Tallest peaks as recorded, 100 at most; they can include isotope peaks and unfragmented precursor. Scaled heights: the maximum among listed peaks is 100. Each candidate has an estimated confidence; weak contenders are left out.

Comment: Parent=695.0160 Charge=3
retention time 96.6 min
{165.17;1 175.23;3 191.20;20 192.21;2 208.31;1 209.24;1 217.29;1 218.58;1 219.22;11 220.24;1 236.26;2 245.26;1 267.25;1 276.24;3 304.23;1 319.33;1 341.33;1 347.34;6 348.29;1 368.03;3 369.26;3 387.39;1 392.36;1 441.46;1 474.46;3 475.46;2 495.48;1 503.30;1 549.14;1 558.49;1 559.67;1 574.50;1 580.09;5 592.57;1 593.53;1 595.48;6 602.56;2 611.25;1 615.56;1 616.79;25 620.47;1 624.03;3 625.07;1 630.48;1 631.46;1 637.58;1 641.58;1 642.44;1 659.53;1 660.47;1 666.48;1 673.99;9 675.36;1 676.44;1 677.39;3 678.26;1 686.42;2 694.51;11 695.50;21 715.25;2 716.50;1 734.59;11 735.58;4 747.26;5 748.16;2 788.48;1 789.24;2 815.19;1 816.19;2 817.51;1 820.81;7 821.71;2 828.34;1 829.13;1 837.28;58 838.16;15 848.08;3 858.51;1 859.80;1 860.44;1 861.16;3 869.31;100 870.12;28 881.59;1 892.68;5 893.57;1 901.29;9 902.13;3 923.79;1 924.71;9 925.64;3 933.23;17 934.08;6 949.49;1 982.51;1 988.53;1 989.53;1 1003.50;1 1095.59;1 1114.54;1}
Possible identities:
  AFQPFFVELTM(+15.99)PYSVIR with a sodium ion in place of a proton (+21.982 Da); the site is not settled 0.90
Neutral mass: 2082.026 Da
Ion assignments: y14++ = 869.31; b7+ = 837.28; a2+ = 191.20; y15++ = 933.23; b7+ isotope = 838.16; y6+ = 734.59; b2+ = 219.22; y13++ = 820.81; b3+ = 347.34; y12++ = 747.26; y6+ isotope = 735.58; y1+ = 175.23; y6++ = 368.03; y10++ = 624.03; y4+ = 474.46

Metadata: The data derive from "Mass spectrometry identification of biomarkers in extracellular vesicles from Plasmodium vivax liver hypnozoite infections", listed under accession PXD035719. Experimental condition: material: plasma extracellular vesicles. Digestion: trypsin. Peptides were fragmented with HCD and the spectra were recorded on Orbitrap Fusion Lumos. The fragment scans are low resolution (about ±0.5 m/z).